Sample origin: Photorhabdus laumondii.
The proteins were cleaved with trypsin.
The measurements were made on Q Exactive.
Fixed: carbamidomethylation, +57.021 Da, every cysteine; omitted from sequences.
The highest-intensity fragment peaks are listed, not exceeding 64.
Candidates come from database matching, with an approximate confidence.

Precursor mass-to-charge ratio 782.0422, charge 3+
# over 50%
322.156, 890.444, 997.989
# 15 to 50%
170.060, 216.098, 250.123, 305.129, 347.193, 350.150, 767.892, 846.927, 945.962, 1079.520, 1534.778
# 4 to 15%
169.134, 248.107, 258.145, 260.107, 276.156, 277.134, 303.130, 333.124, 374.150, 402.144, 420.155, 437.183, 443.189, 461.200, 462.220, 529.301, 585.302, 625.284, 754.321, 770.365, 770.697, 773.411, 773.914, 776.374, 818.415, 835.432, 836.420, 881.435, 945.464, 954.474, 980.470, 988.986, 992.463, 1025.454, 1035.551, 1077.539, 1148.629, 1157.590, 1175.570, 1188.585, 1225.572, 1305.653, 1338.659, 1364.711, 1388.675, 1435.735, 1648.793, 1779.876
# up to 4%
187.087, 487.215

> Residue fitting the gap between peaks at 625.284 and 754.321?
Gap: 129.037 | Match: glutamate (E) | Residue mass: 129.043

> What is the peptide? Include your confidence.
* WYSQSGTPVLTVRDEYDAEK (0.99)

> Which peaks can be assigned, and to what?
276.156,y2
347.193,y3
462.220,y4
625.284,y5
754.321,y6
1025.454,y8
1225.572,y10
1338.659,y11
1534.778,y13
767.892,y13++
818.415,y14++
846.927,y15++
1779.876,y16
890.444,y16++
954.474,y17++
997.989,y18++
1079.520,y19++
350.150,b2
437.183,b3
258.145,y2-H2O
881.435,y16-H2O++
945.464,y17-H2O++
945.962,y17-NH3++
988.986,y18-H2O++
322.156,a2
776.374,parent-NH3+++
216.098,int SQ
303.130,int SQS

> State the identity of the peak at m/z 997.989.
The peak at m/z 997.989 comes from y18++, that is, the last 18 residues (SQSGTPVLTVRDEYDAEK), charge 2+.

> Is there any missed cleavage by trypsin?
1 skipped, after R13.